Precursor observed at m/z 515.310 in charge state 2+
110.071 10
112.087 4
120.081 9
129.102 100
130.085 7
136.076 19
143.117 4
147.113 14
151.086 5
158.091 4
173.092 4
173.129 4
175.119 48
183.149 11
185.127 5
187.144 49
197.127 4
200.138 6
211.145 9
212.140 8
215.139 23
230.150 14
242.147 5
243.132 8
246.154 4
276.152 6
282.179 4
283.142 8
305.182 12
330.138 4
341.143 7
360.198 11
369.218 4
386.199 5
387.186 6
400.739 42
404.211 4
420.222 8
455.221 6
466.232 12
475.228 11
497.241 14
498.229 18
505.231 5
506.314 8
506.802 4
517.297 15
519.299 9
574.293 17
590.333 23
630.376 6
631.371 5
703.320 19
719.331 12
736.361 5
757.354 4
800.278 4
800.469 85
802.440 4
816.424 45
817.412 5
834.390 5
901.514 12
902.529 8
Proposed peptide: KTPIAVC(cam)LK
Assignment confidence: 99%
Calculated mass: 1028.6052 Da; Share of listed intensity explained: 37%; Backbone bonds with an ion: 5 of 8; Observed mass: 1028.605 Da; Stretches of unproven order: P3-I4, V6-L8
Assigned peaks: 129.102 = y1-H2O, 130.085 = y1-NH3, 147.113 = y1, 212.140 = b2-H2O, 230.150 = b2, 282.179 = int(PIA), 400.739 = y7^2, 506.802 = precursor-NH3^2, 519.299 = y4, 590.333 = y5, 800.469 = y7, 901.514 = y8

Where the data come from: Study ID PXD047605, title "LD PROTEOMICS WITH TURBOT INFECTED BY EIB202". In terms of species, the sample is from Scophthalmus maximus. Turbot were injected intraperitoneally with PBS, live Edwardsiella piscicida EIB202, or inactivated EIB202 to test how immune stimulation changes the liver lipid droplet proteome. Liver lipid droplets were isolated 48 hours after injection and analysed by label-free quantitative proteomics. Conditions of this sample: material: liver lipid droplets; time: 48 hours post-injection; treatment: PBS injection (control). Proteins were digested with trypsin. Recorded with HCD fragmentation (instrument: Q Exactive HF).